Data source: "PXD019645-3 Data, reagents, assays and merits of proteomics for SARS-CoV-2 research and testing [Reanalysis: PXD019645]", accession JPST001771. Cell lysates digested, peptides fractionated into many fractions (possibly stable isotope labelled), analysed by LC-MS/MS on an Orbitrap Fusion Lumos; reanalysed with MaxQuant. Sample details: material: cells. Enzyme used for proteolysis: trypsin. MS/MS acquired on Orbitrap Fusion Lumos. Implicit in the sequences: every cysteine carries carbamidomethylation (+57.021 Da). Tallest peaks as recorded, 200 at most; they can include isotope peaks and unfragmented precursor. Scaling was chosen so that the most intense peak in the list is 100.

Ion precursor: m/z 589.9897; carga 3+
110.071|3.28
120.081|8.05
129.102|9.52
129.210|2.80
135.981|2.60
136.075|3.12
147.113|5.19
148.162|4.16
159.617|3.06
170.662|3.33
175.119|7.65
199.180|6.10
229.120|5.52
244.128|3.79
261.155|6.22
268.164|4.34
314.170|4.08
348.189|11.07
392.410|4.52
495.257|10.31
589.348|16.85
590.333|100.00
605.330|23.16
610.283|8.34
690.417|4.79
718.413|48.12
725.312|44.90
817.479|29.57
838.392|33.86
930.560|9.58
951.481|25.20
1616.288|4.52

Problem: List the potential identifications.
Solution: KYLAEIVLIDDFSNK (0.99)

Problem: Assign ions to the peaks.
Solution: [(120.08, "imm F"), (129.10, "y1-H2O"), (136.08, "imm Y"), (147.11, "y1"), (229.12, "internal ID"), (244.13, "y2-NH3"), (261.16, "y2"), (314.17, "internal LAE"), (348.19, "y3"), (495.26, "y4"), (605.33, "b5"), (610.28, "y5"), (690.42, "a6"), (718.41, "b6"), (725.31, "y6"), (817.48, "b7"), (838.39, "y7"), (930.56, "b8"), (951.48, "y8")]

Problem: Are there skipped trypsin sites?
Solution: Cleavage did not occur after K1; the total is 1.